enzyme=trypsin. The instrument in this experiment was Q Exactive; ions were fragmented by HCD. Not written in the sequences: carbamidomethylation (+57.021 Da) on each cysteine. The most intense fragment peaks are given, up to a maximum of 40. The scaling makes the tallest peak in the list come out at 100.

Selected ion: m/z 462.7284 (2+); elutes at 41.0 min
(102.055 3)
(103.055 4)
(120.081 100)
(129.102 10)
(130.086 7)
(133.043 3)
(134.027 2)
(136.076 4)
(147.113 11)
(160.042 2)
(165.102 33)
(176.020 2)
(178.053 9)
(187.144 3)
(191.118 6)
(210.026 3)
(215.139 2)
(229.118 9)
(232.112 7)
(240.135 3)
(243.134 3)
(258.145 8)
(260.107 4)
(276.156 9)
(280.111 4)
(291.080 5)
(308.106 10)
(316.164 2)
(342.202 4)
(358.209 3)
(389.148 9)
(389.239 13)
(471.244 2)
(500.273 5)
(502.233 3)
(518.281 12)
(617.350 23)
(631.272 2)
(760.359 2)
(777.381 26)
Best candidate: FCVELEK
Posterior probability: 0.99
Modified residues: only the fixed ones
Elemental formula: C41H65N9O13S
Intensity explained: 78%
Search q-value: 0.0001
Residues whose order the peaks leave open: none
Annotated peaks:
102.055 → immonium E
120.081 → immonium F
129.102 → y1-H2O
130.086 → y1-NH3
133.043 → immonium C(cam)
147.113 → y1
215.139 → int(EL-CO)
229.118 → int(VE)
232.112 → int(CV-CO)
243.134 → int(EL)
258.145 → y2-H2O
260.107 → int(CV)
276.156 → y2
280.111 → a2
308.106 → b2
342.202 → int(VEL)
389.148 → int(CVE)
389.239 → y3
471.244 → int(VELE)
500.273 → y4-H2O
502.233 → int(CVEL)
518.281 → y4
617.350 → y5
760.359 → y6-NH3
777.381 → y6